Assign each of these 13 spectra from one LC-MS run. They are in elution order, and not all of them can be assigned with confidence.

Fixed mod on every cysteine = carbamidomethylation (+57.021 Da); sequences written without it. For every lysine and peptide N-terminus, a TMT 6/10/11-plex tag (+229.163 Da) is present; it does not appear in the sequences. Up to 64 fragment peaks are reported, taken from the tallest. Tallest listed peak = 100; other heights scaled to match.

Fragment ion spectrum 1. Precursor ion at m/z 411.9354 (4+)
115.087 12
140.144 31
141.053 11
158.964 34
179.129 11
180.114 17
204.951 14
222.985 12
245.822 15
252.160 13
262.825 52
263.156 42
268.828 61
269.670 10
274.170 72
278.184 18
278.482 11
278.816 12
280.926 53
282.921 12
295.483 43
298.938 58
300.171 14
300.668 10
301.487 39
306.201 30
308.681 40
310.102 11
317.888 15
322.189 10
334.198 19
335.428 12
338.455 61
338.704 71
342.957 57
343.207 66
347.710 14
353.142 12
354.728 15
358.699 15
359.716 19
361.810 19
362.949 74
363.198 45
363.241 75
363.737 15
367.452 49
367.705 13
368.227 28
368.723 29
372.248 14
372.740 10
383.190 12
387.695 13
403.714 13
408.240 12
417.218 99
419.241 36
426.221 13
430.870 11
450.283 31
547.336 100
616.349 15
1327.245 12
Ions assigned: none
Proposed sequence: none found
Neutral mass: 1643.712 Da

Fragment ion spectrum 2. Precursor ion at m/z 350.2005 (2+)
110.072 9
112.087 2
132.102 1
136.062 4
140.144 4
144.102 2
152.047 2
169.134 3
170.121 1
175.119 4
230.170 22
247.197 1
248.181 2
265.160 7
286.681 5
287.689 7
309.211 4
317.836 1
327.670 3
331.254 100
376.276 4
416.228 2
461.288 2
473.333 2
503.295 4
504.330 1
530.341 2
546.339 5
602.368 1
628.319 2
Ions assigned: none
Proposed sequence: unidentified
Neutral mass: 698.386 Da

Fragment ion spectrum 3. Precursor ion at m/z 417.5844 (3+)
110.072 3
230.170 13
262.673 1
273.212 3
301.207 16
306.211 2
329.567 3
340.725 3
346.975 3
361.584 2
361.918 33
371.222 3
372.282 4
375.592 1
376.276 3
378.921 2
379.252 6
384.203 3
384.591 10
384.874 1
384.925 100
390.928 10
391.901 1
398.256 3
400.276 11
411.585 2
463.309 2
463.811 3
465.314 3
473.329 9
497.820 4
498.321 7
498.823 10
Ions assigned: none
Proposed sequence: unidentified
Neutral mass: 1249.731 Da

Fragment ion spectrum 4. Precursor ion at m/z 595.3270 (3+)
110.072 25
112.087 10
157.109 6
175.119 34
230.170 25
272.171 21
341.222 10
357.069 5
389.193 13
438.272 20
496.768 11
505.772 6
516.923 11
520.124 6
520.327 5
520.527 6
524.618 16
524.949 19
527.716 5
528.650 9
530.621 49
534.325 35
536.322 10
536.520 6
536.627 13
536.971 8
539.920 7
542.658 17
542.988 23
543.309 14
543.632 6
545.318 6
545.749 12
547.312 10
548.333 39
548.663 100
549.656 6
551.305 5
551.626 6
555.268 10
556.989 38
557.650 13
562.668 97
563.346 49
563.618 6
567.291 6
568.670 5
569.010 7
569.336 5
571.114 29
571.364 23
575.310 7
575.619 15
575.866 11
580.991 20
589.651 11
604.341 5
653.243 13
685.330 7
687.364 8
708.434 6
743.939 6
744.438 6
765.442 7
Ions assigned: none
Proposed sequence: no reliable match
Neutral mass: 1782.959 Da

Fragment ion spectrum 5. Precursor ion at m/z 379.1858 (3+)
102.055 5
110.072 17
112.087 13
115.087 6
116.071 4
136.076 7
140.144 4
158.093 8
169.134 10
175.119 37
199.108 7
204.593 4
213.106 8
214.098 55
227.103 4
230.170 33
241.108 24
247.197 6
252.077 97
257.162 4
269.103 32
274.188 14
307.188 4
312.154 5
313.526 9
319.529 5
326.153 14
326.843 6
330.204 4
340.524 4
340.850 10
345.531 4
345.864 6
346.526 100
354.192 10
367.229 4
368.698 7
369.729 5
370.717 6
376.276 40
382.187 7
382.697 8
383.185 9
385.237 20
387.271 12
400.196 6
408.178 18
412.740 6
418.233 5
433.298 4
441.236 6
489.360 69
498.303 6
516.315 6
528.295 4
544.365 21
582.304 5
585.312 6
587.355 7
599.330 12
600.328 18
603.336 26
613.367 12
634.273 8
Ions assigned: none
Proposed sequence: unidentified
Neutral mass: 1134.536 Da

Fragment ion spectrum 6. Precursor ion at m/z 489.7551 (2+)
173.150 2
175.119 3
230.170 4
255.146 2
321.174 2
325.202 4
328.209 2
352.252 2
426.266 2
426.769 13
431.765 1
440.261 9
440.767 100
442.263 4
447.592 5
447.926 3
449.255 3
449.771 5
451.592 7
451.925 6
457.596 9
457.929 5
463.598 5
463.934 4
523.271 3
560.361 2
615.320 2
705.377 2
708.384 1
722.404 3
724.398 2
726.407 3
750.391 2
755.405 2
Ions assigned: none
Proposed sequence: no reliable match
Neutral mass: 977.496 Da

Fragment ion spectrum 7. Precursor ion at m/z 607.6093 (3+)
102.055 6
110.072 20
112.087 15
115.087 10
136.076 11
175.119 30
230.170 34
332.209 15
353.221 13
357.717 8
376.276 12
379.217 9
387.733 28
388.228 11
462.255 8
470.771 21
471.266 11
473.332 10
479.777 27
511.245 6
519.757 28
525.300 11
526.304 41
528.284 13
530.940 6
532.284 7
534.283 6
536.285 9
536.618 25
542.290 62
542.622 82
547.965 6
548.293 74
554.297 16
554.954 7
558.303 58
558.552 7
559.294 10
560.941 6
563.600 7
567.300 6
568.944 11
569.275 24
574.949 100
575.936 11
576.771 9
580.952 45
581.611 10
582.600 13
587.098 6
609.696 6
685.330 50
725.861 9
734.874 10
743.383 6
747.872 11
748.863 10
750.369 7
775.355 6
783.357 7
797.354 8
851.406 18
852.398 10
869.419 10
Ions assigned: none
Proposed sequence: not identified
Neutral mass: 1819.806 Da

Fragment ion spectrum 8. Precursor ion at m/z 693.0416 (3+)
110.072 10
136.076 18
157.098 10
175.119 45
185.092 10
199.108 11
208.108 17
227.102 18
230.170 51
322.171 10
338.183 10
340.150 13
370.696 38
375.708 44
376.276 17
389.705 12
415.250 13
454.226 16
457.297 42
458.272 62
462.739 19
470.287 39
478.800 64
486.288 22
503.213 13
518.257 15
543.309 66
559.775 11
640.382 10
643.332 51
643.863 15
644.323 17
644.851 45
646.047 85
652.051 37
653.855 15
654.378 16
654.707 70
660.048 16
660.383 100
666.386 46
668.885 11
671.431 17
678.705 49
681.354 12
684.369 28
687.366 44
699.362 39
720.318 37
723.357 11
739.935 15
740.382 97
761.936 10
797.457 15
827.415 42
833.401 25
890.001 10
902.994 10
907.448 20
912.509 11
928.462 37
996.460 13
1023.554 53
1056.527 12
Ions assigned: none
Proposed sequence: unassigned
Neutral mass: 2076.103 Da

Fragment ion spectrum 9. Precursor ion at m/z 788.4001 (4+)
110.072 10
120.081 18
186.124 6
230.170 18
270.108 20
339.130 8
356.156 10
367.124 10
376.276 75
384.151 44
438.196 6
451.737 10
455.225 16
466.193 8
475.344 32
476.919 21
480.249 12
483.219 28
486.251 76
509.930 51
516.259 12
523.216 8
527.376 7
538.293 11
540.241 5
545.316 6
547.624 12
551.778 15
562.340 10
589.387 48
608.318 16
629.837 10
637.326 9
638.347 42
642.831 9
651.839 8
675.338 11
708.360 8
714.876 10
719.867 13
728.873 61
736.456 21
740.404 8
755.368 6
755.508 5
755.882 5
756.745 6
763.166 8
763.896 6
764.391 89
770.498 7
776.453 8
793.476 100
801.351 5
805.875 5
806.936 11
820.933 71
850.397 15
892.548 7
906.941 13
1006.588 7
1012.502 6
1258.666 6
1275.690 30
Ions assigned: none
Proposed sequence: unknown
Neutral mass: 3149.571 Da

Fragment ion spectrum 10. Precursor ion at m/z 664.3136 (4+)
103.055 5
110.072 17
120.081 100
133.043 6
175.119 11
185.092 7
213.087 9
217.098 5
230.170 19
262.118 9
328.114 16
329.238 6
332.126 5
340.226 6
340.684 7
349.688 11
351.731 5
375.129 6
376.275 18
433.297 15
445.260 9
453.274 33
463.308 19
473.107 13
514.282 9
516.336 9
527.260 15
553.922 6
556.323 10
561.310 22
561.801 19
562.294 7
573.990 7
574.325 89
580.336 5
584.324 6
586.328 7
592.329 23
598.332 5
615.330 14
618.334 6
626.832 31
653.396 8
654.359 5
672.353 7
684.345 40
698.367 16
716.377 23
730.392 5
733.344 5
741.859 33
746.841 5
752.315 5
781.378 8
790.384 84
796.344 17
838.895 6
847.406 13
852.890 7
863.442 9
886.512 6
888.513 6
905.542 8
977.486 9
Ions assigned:
y1 +R	175.119
y3++ +FK	340.226
y5 +PE	905.542
y5++	453.274
y7++ +SE	561.310
y8++ +M	626.832
y9++ +D	684.345
y10++ +D	741.859
y11++ +P	790.384
y11+++	527.260
y12++ +N	847.406
b2 +SQ	445.260
y5-NH3	888.513
y10-NH3++	733.344
y11-H2O++	781.378
y12-NH3++	838.895
b3-H3PO4	514.282
b4-H3PO4	615.330
b5-H3PO4	716.377
b5-H2O	796.344
b6-H3PO4	863.442
b7-H3PO4	977.486
internal-PD-CO	185.092
internal-PD	213.087
internal-FN	262.118
internal-PDD	328.114
imm(F)	120.081
cleaved tag	230.170
Proposed sequence: SQS[+79.9663]TTFNPDDMSEPEFKR
Assignment confidence: 80%
Other contenders: SQST[+79.9663]TFNPDDMSEPEFKR - 10%; S[+79.9663]QSTTFNPDDMSEPEFKR - 5%
Localization is not certain.
Neutral mass: 2653.225 Da

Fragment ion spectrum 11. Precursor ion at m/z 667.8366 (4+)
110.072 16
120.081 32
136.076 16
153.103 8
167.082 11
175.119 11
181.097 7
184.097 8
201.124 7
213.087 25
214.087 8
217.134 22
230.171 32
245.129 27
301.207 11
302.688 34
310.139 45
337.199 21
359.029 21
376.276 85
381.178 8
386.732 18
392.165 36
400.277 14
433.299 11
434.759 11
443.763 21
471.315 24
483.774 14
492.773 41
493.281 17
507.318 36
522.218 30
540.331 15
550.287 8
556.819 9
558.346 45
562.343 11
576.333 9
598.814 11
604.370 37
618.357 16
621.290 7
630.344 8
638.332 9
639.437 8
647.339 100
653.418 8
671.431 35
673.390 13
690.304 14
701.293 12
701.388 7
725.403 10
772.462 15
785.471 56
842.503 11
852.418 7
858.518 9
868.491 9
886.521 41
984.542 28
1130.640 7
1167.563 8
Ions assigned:
y1 +K	376.276
y2 +M	507.318
y3 +P	604.370
y3++	302.688
b1 +A	301.207
b2 +V	400.277
b3 +A	471.315
b4 +S	558.346
b5 +L	671.431
b6 +N	785.471
b7 +T	886.521
b9 +PF	1130.640
y4-H3PO4	673.390
y4-H3PO4++	337.199
y5-H3PO4	772.462
y5-H3PO4++	386.732
y7-H3PO4	984.542
y7-H3PO4++	492.773
y8-H3PO4++	550.287
y9-H3PO4++	598.814
y10-H3PO4++	647.339
b4-H2O	540.331
b5-H2O	653.418
internal-SL	201.124
internal-PD	213.087
internal-PF-CO	217.134
internal-PF	245.129
internal-PPD	310.139
internal-PFM[+15.9949]	392.165
internal-PPDPD	522.218
internal-PPDPDV	621.290
internal-PFM[+15.9949]PPD	701.293
imm(F)	120.081
cleaved tag	230.171
Proposed sequence: AVASLNTPFM[+15.9949]PPDPDVS[+79.9663]PMK
Assignment confidence: 99%
Error: +2.9 ppm
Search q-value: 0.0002
Neutral mass: 2667.317 Da

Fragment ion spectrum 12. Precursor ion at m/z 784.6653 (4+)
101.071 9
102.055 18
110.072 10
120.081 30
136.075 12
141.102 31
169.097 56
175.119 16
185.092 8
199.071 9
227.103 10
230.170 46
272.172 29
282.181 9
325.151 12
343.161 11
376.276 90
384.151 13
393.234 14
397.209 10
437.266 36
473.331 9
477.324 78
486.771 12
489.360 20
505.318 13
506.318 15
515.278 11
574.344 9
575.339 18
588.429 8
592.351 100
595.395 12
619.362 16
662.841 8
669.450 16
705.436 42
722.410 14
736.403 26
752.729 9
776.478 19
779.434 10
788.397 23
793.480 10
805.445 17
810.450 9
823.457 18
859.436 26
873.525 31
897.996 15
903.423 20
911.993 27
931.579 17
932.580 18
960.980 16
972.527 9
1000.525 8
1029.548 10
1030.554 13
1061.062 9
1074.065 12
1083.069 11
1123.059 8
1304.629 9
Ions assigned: none
Proposed sequence: not identified
Neutral mass: 3134.632 Da

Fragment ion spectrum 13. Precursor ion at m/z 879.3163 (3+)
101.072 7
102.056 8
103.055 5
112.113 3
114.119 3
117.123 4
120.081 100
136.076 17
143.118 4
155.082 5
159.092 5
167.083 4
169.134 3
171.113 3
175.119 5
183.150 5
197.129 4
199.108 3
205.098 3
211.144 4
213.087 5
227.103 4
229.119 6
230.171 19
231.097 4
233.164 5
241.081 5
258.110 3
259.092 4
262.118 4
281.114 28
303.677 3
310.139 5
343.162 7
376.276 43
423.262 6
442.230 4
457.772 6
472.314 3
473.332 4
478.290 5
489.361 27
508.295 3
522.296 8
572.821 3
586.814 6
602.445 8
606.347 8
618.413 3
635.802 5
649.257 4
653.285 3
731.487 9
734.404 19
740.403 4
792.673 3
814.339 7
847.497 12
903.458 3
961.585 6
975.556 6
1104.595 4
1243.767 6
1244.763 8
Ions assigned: none
Proposed sequence: unassigned
Neutral mass: 2634.927 Da

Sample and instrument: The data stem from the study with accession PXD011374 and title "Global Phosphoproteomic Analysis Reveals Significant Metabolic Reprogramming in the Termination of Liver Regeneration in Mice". Organism of origin: Mus musculus. Conditions of this sample: material: liver; extract: phosphopeptides (IMAC enrichment). Digestion protease: trypsin. Recorded with HCD fragmentation (instrument: Q Exactive Plus).